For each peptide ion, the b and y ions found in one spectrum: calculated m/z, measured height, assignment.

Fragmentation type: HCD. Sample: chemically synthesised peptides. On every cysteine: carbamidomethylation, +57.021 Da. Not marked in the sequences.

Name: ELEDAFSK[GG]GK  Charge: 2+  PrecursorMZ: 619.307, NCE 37
147.113 4 y1
204.134 25 y2
243.134 25 b2
446.272 52 y3
487.203 2 b4
533.304 100 y4
680.373 72 y5
751.410 45 y6
792.341 2 b7
866.437 48 y7
995.479 40 y8

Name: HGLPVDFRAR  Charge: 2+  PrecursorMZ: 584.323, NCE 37
175.119 21 y1
195.088 100 b2
246.156 4 y2
308.172 47 b3
430.741 22 y7++
461.748 2 b8++
487.283 10 y8++
504.293 3 b5
515.793 8 y9++
549.326 33 y4
619.320 11 b6
664.353 4 y5
860.474 38 y7
973.558 5 y8
1030.579 11 y9

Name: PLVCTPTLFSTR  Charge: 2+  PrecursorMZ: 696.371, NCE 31
175.119 7 y1
211.144 100 b2
276.167 1 y2
310.213 31 b3
363.199 6 y3
411.229 3 y7++
461.753 2 y8++
470.243 11 b4
510.267 9 y4
541.769 3 y9++
571.291 6 b5
591.303 1 y10++
623.351 3 y5
724.399 4 y6
821.452 87 y7
922.499 38 y8
1082.530 86 y9
1181.598 64 y10
1294.682 10 y11

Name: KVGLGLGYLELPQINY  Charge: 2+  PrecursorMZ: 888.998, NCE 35
182.081 20 y1
228.171 6 b2
285.192 2 b3
296.124 55 y2
409.208 16 y3
451.279 4 b9++
455.298 6 b5
515.800 6 b10++
537.267 4 y4
568.382 16 b6
572.342 4 b11++
620.869 6 b12++
625.403 8 b7
634.320 76 y5
684.898 6 b13++
741.440 4 b14++
747.404 10 y6
788.466 20 b8
901.551 20 b9
1030.593 47 b10
1143.677 100 b11
1152.594 4 y9
1240.730 4 b12
1368.789 16 b13
1481.873 2 b14

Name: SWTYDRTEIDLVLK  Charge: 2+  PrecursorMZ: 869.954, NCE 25
147.113 54 y1
260.197 94 y2
274.119 19 b2
359.265 20 y3
375.166 5 b3
472.349 69 y4
520.228 3 b8++
543.830 24 y9++
587.376 13 y5
634.283 53 b10++
653.257 8 b5
682.875 3 y11++
690.825 58 b11++
700.460 10 y6
733.398 6 y12++
740.359 26 b12++
796.901 4 b13++
809.358 5 b6
826.438 3 y13++
910.405 3 b7
930.551 3 y8
1039.448 16 b8
1086.652 11 y9
1152.532 12 b9
1267.559 100 b10
1380.643 44 b11
1479.711 91 b12
1592.796 46 b13

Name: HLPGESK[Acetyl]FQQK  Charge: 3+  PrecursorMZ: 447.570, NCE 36
147.113 21 y1
251.150 100 b2
275.171 17 y2
360.706 1 y5++
403.230 6 y3
405.224 22 b4
534.267 11 b5
550.298 39 y4
720.404 7 y5
791.405 4 b7
807.436 5 y6